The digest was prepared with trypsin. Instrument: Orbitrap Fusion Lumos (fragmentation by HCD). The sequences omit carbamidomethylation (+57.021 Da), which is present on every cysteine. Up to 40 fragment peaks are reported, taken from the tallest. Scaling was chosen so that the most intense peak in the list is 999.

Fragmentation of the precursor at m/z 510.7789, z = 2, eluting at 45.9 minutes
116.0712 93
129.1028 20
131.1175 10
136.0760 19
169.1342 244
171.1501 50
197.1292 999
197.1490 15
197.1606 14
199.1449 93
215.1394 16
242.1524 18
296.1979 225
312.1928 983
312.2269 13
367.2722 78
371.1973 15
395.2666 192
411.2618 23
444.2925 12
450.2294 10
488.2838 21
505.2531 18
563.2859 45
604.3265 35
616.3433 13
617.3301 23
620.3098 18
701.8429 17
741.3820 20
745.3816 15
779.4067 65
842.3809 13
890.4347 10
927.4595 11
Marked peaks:
m/z 779.4067: y6
m/z 136.0760: Imm-Y
m/z 242.1524: b2
m/z 616.3433: y5
m/z 890.4347: y7-NH3
Candidate sequences:
1) LQYVDNIR | probable
Modifications: none; Chemical formula: C45H73N13O14; Monoisotopic mass: 1019.5400 Da; Intensity explained: 4%; Bond coverage: 2 of 7; Observed mass: 1019.543 Da; Order not shown by the fragments: L1-Q2, V4-R8
Looks chimeric with: KYNPTWHCIVGR, charge 3, m/z 510.93; its peaks: y4 444.2925, y5 604.3265, y6 741.3820, y7 927.4595